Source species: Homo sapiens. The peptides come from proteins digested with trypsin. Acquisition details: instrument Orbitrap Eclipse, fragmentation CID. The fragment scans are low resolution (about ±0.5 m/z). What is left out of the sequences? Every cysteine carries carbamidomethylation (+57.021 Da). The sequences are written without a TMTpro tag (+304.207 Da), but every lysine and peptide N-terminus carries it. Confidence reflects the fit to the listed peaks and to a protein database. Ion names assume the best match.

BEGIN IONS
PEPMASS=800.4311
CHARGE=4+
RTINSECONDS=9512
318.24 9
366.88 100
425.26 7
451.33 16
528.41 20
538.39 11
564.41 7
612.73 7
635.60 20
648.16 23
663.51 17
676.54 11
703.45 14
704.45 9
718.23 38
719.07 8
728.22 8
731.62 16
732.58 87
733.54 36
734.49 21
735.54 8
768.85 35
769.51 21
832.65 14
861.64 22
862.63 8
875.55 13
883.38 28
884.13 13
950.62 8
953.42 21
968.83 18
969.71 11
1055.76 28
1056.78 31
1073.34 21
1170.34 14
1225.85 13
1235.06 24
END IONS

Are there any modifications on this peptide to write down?
No modification to report.

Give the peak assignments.
451.33 = y1 | 538.39 = y2 | 635.60 = y3 | 318.24 = y3^2+ | 732.58 = y4 | 366.88 = y4^2+ | 861.64 = y5 | 718.23 = y10^2+ | 768.85 = y11^2+ | 953.42 = y15^2+ | 564.41 = b3 | 663.51 = b4 | 968.83 = b7 | 1055.76 = b8 | 528.41 = b8^2+ | 612.73 = b10^2+ | 648.16 = b11^2+ | 676.54 = b12^2+ | 832.65 = b15^2+ | 883.38 = b16^2+ | 950.62 = b7-H2O | 731.62 = b13-H2O^2+ | 733.54 = y4 isotope | 862.63 = y5 isotope | 969.71 = b7 isotope

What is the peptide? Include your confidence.
GAMVASFSPAAGQLATPESFIEPPSK, high

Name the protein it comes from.
mRNA-decapping enzyme 1A (DCP1A, Q9NPI6), residues 415 to 440.

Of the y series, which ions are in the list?
y1, y2, y3, y4, y5, y10, y11 and y15.